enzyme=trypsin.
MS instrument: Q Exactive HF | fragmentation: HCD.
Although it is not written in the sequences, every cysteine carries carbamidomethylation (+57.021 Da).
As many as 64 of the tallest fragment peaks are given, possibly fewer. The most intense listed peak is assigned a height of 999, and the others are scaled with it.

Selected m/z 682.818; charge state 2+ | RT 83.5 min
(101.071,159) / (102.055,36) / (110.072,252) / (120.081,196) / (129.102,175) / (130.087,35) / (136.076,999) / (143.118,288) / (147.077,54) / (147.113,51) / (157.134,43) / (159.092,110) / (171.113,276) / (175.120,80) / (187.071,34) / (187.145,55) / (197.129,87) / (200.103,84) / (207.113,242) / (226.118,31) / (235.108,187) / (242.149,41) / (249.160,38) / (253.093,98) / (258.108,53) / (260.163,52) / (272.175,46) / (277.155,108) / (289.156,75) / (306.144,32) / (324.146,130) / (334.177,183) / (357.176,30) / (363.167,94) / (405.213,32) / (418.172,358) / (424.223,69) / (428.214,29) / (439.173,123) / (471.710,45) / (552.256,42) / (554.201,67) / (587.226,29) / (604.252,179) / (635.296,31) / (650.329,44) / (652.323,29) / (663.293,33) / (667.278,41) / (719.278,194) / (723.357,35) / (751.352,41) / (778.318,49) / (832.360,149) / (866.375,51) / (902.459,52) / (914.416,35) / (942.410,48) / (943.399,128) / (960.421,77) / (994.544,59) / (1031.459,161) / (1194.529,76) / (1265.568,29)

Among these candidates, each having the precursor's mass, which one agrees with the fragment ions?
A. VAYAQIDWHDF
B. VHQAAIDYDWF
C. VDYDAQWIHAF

Answer: A

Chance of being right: 0.99
Matched peaks: 101.071: Q immonium, 110.072: H immonium, 120.081: F immonium, 136.076: Y immonium, 143.118: a2, 159.092: W immonium, 171.113: b2, 200.103: int AQ, 207.113: int AY-CO, 235.108: int AY, 242.149: int QI, 253.093: int HD, 306.144: int AYA, 324.146: int WH, 334.177: b3, 357.176: int QID, 363.167: int YAQ, 405.213: b4, 418.172: y3, 428.214: int AQID, 439.173: int DWH, 471.710: y7-H2O 2+, 552.256: int IDWH, 554.201: int DWHD, 604.252: y4, 719.278: y5, 832.360: y6, 942.410: y7-H2O, 943.399: y7-NH3, 960.421: y7, 1031.459: y8, 1194.529: y9, 1265.568: y10